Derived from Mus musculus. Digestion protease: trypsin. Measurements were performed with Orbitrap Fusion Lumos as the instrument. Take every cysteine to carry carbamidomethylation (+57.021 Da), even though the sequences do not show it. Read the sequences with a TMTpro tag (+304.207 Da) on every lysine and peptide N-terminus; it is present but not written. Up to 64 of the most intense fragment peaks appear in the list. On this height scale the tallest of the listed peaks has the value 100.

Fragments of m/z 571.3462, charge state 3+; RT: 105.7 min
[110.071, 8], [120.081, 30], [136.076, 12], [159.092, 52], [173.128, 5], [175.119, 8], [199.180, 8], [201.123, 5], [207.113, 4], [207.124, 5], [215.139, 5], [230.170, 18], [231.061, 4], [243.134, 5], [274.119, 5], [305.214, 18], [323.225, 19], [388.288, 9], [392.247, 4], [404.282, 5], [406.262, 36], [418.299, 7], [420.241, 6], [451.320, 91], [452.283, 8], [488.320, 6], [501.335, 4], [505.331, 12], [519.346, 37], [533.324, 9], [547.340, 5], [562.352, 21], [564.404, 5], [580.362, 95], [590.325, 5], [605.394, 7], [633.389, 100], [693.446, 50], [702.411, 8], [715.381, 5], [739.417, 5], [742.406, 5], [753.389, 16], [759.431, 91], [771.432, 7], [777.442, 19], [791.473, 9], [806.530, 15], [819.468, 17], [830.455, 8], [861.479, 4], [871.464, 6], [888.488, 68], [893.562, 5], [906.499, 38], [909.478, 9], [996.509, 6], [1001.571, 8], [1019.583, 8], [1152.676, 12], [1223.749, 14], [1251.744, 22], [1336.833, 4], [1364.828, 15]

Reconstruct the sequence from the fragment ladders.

Charge 3+ and m/z 571.3462 put the neutral mass of the precursor at 1711.017 Da.

With water plus a proton (19.018) as the starting point, the y ladder from the C-terminus reads:
y1 451.320: +432.302 = K(+304.21)
y2 580.362: +129.042 = E
y3 693.446: +113.084 = L/I
y4 806.530: +113.084 = L/I
y5 893.562: +87.032 = S
Interval from the last y ion to the full peptide (MH+): 818.46 = an unresolved gap

The b-ion series, read from the N-terminus, with a start of 1.007 (one proton):
b1 406.262: +405.255 = T with the terminal +304.21
b2 519.346: +113.084 = L/I
b3 633.389: +114.043 = N
b4 819.468: +186.079 = W
b5 906.499: +87.031 = S
b6 1019.583: +113.084 = L/I
What remains between the final b ion and the whole peptide (MH+, less water)? 674.43 = an unresolved gap

The matched peptide reads TINWSLLEK and has a calculated mass of 1711.017 Da. The ladders do not distinguish L from I.

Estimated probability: 0.99
Explained peaks:
- b3, 633.389
- y2, 580.362
- y1, 451.320
- b5-H2O, 888.488
- imm. W, 159.092
- y3, 693.446
- b5, 906.499
- b2, 519.346
- b1, 406.262
- y2-H2O, 562.352
- intact tag, 305.214
- b4, 819.468
- y4, 806.530
- a4, 791.473
- b6, 1019.583
- b6-H2O, 1001.571
- a3, 605.394
- WS internal, 274.119
- LE-CO internal, 215.139
- SL internal, 201.123
- y5, 893.562
- SL-CO internal, 173.128
- LE internal, 243.134
- b2-H2O, 501.335